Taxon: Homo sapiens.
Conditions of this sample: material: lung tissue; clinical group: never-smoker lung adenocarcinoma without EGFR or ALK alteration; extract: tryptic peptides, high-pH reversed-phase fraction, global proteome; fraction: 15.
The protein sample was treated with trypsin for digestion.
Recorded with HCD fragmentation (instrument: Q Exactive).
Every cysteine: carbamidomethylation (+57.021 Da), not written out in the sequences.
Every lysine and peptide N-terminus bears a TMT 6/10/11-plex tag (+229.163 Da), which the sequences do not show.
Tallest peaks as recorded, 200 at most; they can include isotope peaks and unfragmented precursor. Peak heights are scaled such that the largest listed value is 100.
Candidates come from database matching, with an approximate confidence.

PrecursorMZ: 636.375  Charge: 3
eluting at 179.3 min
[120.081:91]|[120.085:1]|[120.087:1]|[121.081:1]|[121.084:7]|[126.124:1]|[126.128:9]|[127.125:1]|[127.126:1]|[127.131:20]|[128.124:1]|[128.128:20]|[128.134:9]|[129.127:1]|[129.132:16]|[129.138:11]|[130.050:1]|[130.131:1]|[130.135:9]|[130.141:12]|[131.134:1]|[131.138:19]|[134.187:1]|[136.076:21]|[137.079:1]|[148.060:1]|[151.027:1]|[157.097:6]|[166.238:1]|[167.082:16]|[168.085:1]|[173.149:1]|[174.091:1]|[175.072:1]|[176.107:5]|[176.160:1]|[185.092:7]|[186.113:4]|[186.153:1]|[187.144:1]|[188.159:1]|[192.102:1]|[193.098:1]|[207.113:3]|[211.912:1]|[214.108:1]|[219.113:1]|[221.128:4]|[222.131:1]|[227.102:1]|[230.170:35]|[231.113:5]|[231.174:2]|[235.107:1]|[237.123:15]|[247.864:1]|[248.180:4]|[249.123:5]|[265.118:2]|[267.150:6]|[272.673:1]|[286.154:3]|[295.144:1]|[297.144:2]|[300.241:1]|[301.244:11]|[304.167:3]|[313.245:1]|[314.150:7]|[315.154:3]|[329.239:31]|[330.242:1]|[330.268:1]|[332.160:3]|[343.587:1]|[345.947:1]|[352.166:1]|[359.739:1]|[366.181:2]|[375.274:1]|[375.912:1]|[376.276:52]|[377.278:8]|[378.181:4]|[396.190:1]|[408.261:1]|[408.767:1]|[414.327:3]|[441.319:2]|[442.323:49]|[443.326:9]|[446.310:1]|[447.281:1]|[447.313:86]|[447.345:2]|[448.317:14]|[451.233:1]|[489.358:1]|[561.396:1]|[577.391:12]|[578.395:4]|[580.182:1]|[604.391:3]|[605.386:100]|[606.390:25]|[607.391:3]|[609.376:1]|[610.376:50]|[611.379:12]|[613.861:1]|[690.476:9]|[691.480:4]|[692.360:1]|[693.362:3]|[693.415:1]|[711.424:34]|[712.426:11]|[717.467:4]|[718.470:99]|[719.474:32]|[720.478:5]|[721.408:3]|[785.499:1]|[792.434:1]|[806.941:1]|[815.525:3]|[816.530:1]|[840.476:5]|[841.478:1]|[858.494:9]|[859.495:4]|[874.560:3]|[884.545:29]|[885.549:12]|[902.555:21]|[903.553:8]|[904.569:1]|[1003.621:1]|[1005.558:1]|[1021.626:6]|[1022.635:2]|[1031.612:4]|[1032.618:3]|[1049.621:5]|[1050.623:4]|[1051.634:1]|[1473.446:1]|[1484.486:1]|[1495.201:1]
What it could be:
#1 VLYLPSFFTYAK 0.99
Elemental formula: C90[13C]8H145N15[15N]2O21
Theoretical neutral mass: 1906.1010 Da
Intensity explained: 93%
Backbone bonds with an ion: 11 of 11
Precursor neutral mass: 1906.103 Da
Ion assignments:
376.276  y1
447.313  y2
610.376  y3
711.424  y4
858.494  y5
1005.558  y6
329.239  b1
442.323  b2
605.386  b3
718.470  b4
815.525  b5
902.555  b6
1049.621  b7
693.415  y4-H2O
840.476  y5-H2O
884.545  b6-H2O
1031.612  b7-H2O
301.244  a1
414.327  a2
577.391  a3
690.476  a4
874.560  a6
1021.626  a7
157.097  int(PS-CO)
167.082  int(PS-H2O)
185.092  int(PS)
207.113  int(SF-CO)
221.128  int(FT-CO)
231.113  int(FT-H2O)
235.107  int(SF)
237.123  int(TY-CO)
249.123  int(FT)
265.118  int(TY)
267.150  int(FF-CO)
295.144  int(FF)
314.150  int(PSF-H2O)
332.160  int(PSF)
378.181  int(FFT-H2O)
396.190  int(FFT)
120.081  immonium F
136.076  immonium Y
230.170  cleaved tag
126.124  tag reporter
126.128  tag reporter
127.125  tag reporter
127.126  tag reporter
127.131  tag reporter
128.124  tag reporter
128.128  tag reporter
128.134  tag reporter
129.127  tag reporter
129.132  tag reporter
129.138  tag reporter
130.131  tag reporter
130.135  tag reporter
130.141  tag reporter
131.134  tag reporter
131.138  tag reporter
137.079  immonium Y 13C
168.085  int(PS-H2O) 13C
222.131  int(FT-CO) 13C
231.174  cleaved tag 13C
315.154  int(PSF-H2O) 13C
330.242  b1 13C
377.278  y1 13C
443.326  b2 13C
448.317  y2 13C
578.395  a3 13C
606.390  b3 13C
607.391  b3 13C2
611.379  y3 13C
691.480  a4 13C
712.426  y4 13C
719.474  b4 13C
720.478  b4 13C2
816.530  b5 13C
841.478  y5-H2O 13C
859.495  y5 13C
885.549  b6-H2O 13C
903.553  b6 13C
1022.635  a7 13C
1032.618  b7-H2O 13C
1050.623  b7 13C
1051.634  b7 13C2